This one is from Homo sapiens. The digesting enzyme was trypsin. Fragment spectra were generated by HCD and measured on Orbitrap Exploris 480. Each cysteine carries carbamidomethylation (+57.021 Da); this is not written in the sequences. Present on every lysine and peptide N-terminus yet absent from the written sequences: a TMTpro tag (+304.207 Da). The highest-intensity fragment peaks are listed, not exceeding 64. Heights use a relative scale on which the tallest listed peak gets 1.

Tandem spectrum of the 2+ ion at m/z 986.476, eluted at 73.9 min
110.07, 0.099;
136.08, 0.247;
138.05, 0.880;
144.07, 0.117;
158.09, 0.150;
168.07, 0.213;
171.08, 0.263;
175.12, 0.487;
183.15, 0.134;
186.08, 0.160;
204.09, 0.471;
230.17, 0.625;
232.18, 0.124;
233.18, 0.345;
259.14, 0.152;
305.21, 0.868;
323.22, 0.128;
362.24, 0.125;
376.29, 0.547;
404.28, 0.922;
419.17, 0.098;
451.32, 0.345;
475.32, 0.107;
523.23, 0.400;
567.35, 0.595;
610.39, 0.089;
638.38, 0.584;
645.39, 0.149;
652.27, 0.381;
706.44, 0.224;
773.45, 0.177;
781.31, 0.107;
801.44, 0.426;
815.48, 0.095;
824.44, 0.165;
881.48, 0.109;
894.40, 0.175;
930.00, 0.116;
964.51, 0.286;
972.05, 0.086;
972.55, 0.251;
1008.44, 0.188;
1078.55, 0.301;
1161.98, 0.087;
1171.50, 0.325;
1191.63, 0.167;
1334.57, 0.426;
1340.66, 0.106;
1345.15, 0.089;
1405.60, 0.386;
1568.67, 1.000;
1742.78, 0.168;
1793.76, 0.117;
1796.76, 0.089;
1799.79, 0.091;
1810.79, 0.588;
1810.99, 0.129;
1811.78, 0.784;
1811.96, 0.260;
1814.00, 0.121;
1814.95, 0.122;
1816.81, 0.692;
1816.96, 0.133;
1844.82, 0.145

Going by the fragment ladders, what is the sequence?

The 2+ precursor ion, m/z 986.476, has neutral mass 1970.937 Da.

Stepping through the y ions from the C-terminus, beginning from water plus a proton (19.018):
y1 175.12: +156.10 = R
y(n) 523.23: +348.11 = a stretch of undetermined residues
y(n) 652.27: +129.04 = E
y(n) 781.31: +129.04 = E
y(n) 894.40: +113.09 = L/I
y(n) 1008.44: +114.04 = N
y(n) 1171.50: +163.06 = Y
y(n) 1334.57: +163.07 = Y
y(n) 1405.60: +71.03 = A
y(n) 1568.67: +163.07 = Y
Final y -> MH+: 403.27 = V with the terminal +304.21

b series, N-terminal residue first, counted from a proton (1.007):
b1 404.28: +403.27 = V with the terminal +304.21
b2 567.35: +163.07 = Y
b3 638.38: +71.03 = A
b4 801.44: +163.06 = Y
b5 964.51: +163.07 = Y
b6 1078.55: +114.04 = N
b7 1191.63: +113.08 = L/I

Together the steps give VYAYYNLEE[348.11 Da]R, with each open stretch written as its mass. Read L as L or I.

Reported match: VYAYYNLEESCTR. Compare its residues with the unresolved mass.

- SC[+57.0215]T: calculated 348.110, observed 348.11
Total: 1970.937 Da calculated, 1970.937 Da from the precursor.

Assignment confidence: 99%
Annotated peaks: y1 (175.12) | y4 (523.23) | y5 (652.27) | y6 (781.31) | y7 (894.40) | y8 (1008.44) | y9 (1171.50) | y10 (1334.57) | y11 (1405.60) | y12 (1568.67) | b1 (404.28) | b2 (567.35) | b3 (638.38) | b4 (801.44) | b5 (964.51) | b6 (1078.55) | b7 (1191.63) | y1-NH3 (158.09) | y2-NH3 (259.14) | y3-NH3 (419.17) | a1 (376.29) | a3 (610.39) | a4 (773.45) | immonium Y (136.08) | intact tag (305.21)